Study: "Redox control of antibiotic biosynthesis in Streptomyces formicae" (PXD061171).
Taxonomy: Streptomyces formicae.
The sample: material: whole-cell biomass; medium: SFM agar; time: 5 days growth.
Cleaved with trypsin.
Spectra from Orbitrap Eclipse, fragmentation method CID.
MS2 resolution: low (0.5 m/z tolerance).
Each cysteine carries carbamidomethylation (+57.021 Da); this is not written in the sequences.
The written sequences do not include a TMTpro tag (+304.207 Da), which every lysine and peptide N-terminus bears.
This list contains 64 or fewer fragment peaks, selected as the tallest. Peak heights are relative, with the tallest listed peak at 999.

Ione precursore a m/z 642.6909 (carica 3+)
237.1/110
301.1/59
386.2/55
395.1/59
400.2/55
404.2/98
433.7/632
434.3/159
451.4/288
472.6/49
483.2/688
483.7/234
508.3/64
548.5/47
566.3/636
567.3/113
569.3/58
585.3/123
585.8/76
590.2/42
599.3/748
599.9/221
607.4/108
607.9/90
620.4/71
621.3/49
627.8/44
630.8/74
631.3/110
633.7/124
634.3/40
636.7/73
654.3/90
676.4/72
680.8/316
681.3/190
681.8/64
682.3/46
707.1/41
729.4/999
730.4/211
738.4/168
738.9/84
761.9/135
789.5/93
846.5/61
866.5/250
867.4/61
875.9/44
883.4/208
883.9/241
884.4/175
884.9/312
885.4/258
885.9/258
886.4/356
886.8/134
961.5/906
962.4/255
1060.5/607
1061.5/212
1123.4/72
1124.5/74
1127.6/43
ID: VGNTLGDVHYDK
Confidence in the match: almost certain
Alternative assignments: none
PTMs: only the fixed ones
Elemental formula: C73[13C]14H138N18[15N]4O26
Monoisotopic mass: 1925.0504 Da
Share of listed intensity explained: 61%
Bonds covered: 8 of 11
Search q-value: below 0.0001
Order not fixed by the main ion series: G2-L5
Fragment ions:
mz,ion
451.4,y1
566.3,y2
729.4,y3
866.5,y4
433.7,y4++
483.2,y5++
569.3,y7++
761.9,y11++
404.2,b1
789.5,b5
846.5,b6
961.5,b7
1060.5,b8
599.3,b9++
680.8,b10++
738.4,b11++
636.7,p-H2O+++
567.3,y2 iso1
730.4,y3 iso1
867.4,y4 iso1
962.4,b7 iso1
1061.5,b8 iso1